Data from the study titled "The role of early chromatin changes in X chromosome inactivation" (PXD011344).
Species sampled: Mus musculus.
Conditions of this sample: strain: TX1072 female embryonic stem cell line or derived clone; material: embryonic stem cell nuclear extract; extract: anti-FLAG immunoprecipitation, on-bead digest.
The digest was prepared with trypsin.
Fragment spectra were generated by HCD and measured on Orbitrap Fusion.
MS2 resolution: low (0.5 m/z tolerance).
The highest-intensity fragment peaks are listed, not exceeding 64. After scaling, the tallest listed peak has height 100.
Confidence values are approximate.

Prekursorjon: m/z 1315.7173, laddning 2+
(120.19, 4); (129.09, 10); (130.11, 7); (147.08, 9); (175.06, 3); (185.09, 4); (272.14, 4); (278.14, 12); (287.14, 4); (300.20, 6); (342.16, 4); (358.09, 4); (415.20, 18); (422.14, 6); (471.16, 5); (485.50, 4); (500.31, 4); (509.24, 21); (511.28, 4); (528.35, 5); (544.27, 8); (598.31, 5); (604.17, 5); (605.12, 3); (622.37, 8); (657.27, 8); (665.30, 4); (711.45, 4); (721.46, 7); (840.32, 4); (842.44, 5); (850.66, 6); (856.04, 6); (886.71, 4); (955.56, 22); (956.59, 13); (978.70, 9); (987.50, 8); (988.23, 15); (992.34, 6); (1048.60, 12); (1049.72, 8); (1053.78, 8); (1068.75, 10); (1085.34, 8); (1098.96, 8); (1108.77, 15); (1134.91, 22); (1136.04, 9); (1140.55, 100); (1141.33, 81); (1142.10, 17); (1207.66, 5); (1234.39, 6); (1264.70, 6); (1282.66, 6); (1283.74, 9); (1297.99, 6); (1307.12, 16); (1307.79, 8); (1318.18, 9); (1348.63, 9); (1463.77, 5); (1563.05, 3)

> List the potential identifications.
#1 IWDLEGKIIVDELKQEVISTSSK, high, 99%

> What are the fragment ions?
- b8, 955.56
- y5, 509.24
- b3, 415.20
- y20²⁺, 1108.77
- b8 isotope, 956.59
- y1-H2O, 129.09
- b9, 1068.75
- y12, 1348.63
- y18-H2O²⁺ or y9, 978.70
- y1, 147.08
- y18²⁺, 987.50
- y6, 622.37
- b5, 657.27
- y7, 721.46
- b11, 1282.66
- b11-H2O, 1264.70
- b2, 300.20
- y4, 422.14
- b7, 842.44
- b4, 528.35
- y13, 1463.77
- b4-NH3, 511.28
- a4, 500.31
- a2, 272.14

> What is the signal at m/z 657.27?
m/z 657.27 is labelled b5, which refers to the first 5 residues (IWDLE), charge 1+.